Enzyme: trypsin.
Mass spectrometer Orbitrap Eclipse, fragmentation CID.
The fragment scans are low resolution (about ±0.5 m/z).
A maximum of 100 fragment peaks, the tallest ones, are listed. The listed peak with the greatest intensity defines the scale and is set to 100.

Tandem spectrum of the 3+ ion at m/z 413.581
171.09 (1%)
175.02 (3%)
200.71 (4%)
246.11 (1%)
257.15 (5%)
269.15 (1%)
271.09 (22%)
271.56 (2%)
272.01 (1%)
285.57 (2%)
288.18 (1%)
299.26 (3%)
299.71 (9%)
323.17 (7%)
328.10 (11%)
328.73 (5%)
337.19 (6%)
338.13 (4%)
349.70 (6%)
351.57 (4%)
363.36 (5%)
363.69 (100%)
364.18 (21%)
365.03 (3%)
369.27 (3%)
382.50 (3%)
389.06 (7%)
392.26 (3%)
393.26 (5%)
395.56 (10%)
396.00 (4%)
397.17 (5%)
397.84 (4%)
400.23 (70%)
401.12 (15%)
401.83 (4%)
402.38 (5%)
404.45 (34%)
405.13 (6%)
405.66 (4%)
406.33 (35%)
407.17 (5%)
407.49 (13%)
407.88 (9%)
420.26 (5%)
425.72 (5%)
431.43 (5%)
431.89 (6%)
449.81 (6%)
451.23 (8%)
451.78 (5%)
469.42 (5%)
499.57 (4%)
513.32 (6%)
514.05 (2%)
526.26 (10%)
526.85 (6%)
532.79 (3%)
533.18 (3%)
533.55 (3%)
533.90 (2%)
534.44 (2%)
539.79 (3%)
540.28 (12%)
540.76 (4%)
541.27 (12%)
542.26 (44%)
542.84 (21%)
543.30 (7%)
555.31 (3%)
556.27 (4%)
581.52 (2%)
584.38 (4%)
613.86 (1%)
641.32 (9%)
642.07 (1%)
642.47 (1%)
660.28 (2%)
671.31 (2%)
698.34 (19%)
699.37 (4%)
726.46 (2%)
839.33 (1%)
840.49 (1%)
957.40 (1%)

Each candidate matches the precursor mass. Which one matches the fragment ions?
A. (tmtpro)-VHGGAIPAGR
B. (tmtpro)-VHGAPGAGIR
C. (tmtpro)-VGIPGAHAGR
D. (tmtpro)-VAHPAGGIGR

It is A, (tmtpro)-VHGGAIPAGR.

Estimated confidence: 0.99
Ion assignments: 175.02 [y1+], 400.23 [y4+], 257.15 [y5++], 584.38 [y6+], 641.32 [y7+], 698.34 [y8+], 349.70 [y8++], 271.09 [b2++], 299.71 [b3++], 328.10 [b4++], 363.69 [b5++], 420.26 [b6++], 532.79 [b9++], 407.88 [precursor-H2O+++], 401.12 [y4+ isotope], 699.37 [y8+ isotope]